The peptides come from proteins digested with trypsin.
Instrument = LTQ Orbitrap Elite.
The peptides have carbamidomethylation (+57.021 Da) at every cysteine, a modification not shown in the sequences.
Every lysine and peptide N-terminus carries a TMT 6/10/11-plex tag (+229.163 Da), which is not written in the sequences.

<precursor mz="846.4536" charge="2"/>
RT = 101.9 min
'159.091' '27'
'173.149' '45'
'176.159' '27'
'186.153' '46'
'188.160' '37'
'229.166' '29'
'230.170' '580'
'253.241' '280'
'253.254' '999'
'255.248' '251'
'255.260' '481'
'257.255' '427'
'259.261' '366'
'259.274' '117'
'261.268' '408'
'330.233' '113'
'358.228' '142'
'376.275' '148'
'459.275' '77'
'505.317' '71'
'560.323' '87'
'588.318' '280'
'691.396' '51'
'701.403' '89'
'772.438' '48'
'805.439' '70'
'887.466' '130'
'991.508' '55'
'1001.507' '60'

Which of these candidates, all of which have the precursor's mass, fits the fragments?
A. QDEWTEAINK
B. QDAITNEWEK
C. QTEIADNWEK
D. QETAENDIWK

Answer: C, QTEIADNWEK. b and y ions with a match: 2 for A, 5 for B, 12 for C and 3 for D.

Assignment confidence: firm
Assignments: 159.091 W immonium, 230.170 cleaved tag, 330.233 a1, 358.228 b1, 376.275 y1, 459.275 b2, 505.317 y2, 560.323 a3, 588.318 b3, 691.396 y3, 701.403 b4, 772.438 b5, 805.439 y4, 887.466 b6, 991.508 y6, 1001.507 b7